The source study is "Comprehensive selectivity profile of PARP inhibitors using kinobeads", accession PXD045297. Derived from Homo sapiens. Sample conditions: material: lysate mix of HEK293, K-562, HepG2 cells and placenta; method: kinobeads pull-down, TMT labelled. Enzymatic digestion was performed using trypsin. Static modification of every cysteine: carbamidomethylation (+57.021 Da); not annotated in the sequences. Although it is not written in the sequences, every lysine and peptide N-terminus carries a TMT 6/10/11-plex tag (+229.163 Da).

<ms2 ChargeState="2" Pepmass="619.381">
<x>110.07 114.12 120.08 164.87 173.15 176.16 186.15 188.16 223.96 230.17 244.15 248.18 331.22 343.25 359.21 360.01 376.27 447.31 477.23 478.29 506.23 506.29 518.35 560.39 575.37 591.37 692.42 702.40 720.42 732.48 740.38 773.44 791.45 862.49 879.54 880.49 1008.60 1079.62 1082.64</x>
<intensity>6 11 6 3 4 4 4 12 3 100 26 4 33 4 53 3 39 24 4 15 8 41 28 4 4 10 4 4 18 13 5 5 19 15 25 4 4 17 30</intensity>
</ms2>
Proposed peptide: EFLTAAK, 95%
PTMs: only the fixed ones | Monoisotopic mass: 1236.7484 Da | Intensity explained: 74% | Backbone bonds with an ion: 5 of 6 | Protein: Calmodulin-like protein 5 (CALML5, Q9NZT1) | Protein positions: 68-74 | Neutral mass: 1236.747 Da | Cleavage: one end was not made by the enzyme | Order not fixed by the main ion series: L3-T4
Assigned peaks: tag ion at 230.17; b1 at 359.21; b2 at 506.29; y1 at 376.27; a1 at 331.22; y3 at 518.35; y6 at 879.54; y2 at 447.31; b5 at 791.45; b4 at 720.42; a2 at 478.29; b6 at 862.49; y5 at 732.48; a3 at 591.37; F immonium at 120.08; b5-H2O at 773.44; b4-H2O at 702.40; a4 at 692.42